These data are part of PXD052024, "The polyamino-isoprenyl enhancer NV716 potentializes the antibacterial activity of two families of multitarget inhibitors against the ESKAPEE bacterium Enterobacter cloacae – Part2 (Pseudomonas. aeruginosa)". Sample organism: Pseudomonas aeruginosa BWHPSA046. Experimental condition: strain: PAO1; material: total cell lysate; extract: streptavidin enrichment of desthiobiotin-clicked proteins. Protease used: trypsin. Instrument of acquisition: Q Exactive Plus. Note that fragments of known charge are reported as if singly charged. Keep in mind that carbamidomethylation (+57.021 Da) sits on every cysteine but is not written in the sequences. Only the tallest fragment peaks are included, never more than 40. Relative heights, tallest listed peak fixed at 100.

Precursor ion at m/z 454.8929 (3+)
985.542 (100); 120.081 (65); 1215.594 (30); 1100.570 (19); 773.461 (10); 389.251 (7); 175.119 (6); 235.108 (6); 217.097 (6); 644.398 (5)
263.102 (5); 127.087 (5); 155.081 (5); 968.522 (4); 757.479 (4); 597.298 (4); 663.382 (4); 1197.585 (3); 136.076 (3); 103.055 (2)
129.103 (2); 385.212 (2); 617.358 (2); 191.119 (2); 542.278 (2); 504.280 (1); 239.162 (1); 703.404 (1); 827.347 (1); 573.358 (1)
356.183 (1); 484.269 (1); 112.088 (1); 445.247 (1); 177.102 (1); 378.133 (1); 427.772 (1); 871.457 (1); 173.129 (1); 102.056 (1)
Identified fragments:
mz,ion
112.088,Imm-R-NH3
120.081,Imm-F
175.119,y1
235.108,a2
263.102,b2
378.133,b3
389.251,y3
484.269,y8-H2O++
504.280,y4
542.278,y9-NH3++
597.298,PDRLD internal
617.358,y5
773.461,y6
871.457,y7-NH3
968.522,y8-NH3
985.542,y8
1100.570,y9
1197.585,y10-H2O
1215.594,y10
Putative peptide: FDDPDRLDLTR [99%]
Modified residues: none
Elemental formula: C58H91N17O21
Monoisotopic mass: 1361.6575 Da
Mass error: -0.5 ppm
Precursor neutral mass: 1361.657 Da